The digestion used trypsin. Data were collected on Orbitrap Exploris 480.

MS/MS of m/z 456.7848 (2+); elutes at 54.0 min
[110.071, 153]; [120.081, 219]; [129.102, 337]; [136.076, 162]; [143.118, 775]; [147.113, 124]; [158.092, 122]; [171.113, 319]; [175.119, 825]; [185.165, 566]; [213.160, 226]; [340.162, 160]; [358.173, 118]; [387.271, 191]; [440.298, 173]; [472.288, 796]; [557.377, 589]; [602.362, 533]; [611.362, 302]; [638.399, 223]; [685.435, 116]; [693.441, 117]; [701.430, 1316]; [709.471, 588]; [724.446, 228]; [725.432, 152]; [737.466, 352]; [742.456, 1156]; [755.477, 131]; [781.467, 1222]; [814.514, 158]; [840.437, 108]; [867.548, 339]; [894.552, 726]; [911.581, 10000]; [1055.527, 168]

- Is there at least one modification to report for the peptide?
  No, there is none to report.

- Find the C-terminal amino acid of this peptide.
  It is arginine (R).

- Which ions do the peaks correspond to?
  * 742.456 = y7+
* 175.119 = y1+
* 143.118 = a2+
* 557.377 = y5+
* 171.113 = b2+
* 387.271 = y3+
* 725.432 = y7-NH3+
* 158.092 = y1-NH3+
* 685.435 = y6+

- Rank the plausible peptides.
  GIGQGIVIR
Confidence: high, 99%
Other candidates: none found

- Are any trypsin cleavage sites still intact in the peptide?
  There are none.

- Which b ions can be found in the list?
  b2.

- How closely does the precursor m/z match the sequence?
  The calculated value is m/z 456.7849, and the resulting error is -0.2 ppm.